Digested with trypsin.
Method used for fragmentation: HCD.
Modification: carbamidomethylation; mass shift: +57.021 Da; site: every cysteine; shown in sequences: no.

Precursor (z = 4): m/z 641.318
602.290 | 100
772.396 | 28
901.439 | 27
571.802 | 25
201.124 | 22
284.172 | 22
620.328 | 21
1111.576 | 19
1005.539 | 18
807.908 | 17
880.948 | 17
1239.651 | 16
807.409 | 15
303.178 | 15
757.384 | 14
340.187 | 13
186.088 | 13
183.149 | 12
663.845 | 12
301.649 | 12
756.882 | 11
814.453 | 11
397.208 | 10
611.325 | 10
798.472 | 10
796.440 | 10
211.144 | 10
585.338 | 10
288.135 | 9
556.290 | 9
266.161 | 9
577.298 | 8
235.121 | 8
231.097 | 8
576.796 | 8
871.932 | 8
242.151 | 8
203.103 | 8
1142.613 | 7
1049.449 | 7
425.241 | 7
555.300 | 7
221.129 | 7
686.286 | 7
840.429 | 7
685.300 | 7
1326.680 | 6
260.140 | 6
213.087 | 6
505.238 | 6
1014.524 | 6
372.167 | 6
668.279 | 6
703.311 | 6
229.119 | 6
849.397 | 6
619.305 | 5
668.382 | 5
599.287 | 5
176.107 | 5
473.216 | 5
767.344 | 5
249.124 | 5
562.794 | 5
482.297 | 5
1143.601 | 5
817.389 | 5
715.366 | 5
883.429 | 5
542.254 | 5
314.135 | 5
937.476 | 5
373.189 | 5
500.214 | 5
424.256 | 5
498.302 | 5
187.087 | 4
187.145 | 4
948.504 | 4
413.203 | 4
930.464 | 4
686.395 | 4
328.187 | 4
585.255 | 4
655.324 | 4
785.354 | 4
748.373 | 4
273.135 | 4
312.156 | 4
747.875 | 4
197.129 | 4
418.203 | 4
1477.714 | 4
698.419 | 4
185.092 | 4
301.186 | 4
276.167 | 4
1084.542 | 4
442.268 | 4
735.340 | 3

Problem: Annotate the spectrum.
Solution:
284.172 y2+ +HK
498.302 y4+ +TI
585.338 y5+ +S
698.419 y6+ +L
1005.539 y9+ +GSY
571.802 y10++ +H
1239.651 y11+ +P
620.328 y11++
1326.680 y12+ +S
663.845 y12++
756.882 y13++ +W
807.409 y14++ +T
880.948 y15++ +F
186.088 b2+ +AN
372.167 b3+ +W
473.216 b4+ +T
703.311 b6+ +ET
266.161 y2-H2O+
562.794 y10-H2O++
611.325 y11-H2O++
655.324 y12-NH3++
747.875 y13-H2O++
748.373 y13-NH3++
871.932 y15-H2O++
685.300 b6-H2O+
686.286 b6-NH3+
785.354 b7-NH3+
757.384 y13++ M+1
807.908 y14++ M+1

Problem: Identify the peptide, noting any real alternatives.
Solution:
1. ANWTETVFTWSPHGSYLSTIHK (99%)